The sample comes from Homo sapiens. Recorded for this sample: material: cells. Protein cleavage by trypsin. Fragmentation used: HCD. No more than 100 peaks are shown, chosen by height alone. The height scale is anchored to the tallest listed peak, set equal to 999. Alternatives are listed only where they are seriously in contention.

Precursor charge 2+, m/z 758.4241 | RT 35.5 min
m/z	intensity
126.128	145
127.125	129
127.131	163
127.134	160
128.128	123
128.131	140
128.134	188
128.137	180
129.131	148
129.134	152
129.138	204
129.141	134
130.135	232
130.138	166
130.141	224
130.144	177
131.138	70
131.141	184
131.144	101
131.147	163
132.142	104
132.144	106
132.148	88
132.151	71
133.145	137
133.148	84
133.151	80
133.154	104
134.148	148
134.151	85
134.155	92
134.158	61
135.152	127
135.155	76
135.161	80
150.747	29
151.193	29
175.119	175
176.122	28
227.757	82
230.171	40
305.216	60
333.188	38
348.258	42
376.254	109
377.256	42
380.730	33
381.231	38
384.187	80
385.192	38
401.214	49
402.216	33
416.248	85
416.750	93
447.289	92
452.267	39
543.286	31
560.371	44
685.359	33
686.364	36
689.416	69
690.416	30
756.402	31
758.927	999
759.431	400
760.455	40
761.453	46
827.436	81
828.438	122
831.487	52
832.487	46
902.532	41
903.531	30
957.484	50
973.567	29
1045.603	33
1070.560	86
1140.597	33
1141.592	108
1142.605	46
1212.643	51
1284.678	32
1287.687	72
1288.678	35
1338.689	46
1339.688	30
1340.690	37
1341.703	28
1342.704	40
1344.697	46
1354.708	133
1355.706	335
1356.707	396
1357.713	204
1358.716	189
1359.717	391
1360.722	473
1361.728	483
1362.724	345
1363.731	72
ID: (+304.21)-AALEAAAAAAPER
Reliability: firm
Mods: a TMTpro tag on the N-terminus
Chemical formula: C59[13C]7H111N17[15N]2O21
Calculated mass: 1514.8377 Da
Intensity explained: 50%
Bonds covered: 10 of 12
Precursor neutral mass: 1514.834 Da
Residues the ladder does not order: P11-E12
Assigned peaks: 126.128 = reporter ion, 127.125 = reporter ion, 127.131 = reporter ion, 127.134 = reporter ion, 128.128 = reporter ion, 128.131 = reporter ion, 128.134 = reporter ion, 128.137 = reporter ion, 129.131 = reporter ion, 129.134 = reporter ion, 129.138 = reporter ion, 129.141 = reporter ion, 130.135 = reporter ion, 130.138 = reporter ion, 130.141 = reporter ion, 130.144 = reporter ion, 131.138 = reporter ion, 131.141 = reporter ion, 131.144 = reporter ion, 131.147 = reporter ion, 132.142 = reporter ion, 132.144 = reporter ion, 132.148 = reporter ion, 132.151 = reporter ion, 133.145 = reporter ion, 133.148 = reporter ion, 133.151 = reporter ion, 133.154 = reporter ion, 134.148 = reporter ion, 134.151 = reporter ion, 134.155 = reporter ion, 134.158 = reporter ion, 135.152 = reporter ion, 135.155 = reporter ion, 135.161 = reporter ion, 175.119 = y1, 176.122 = y1 iso1, 305.216 = cleaved tag, 348.258 = a1, 376.254 = b1, 377.256 = b1 iso1, 384.187 = y3-17, 385.192 = y3-17 iso1, 401.214 = y3, 447.289 = b2, 543.286 = y5, 560.371 = b3, 685.359 = y7, 689.416 = b4, 690.416 = b4 iso1, 756.402 = y8, 760.455 = b5, 827.436 = y9, 831.487 = b6, 832.487 = b6 iso1, 902.532 = b7, 903.531 = b7 iso1, 973.567 = b8, 1140.597 = y12